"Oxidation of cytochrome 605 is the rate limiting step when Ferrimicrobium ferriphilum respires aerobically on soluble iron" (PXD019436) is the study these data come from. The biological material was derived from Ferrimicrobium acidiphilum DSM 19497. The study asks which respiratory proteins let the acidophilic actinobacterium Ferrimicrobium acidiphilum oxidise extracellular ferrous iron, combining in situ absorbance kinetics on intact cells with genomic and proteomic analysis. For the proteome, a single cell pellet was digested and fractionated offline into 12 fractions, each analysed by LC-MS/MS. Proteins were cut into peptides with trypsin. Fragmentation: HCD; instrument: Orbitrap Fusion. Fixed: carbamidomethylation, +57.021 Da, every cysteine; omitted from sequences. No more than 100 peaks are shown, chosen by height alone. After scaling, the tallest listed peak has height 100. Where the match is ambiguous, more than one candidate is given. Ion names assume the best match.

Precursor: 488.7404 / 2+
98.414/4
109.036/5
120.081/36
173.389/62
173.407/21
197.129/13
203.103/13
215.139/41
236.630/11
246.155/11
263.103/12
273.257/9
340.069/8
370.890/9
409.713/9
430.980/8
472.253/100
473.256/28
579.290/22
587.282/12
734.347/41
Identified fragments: y2 +AR at 246.155 | y4 +PE at 472.253 | y4++ at 236.630 | y5 +D at 587.282 | y6 +F at 734.347 | a2 at 215.139 | FD internal at 263.103 | imm F at 120.081 | y4 iso1 at 473.256
Proposed peptides:
- EIFDPEAR: very strong
PTMs: none | Elemental formula: C43H65N11O15 | Monoisotopic mass: 975.4662 Da | Error: +0.1 ppm | Intensity explained: 61% | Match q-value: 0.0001 | Protein's organism: Ferrimicrobium acidiphilum | Residues the ladder does not order: E1-I2, P5-E6, A7-R8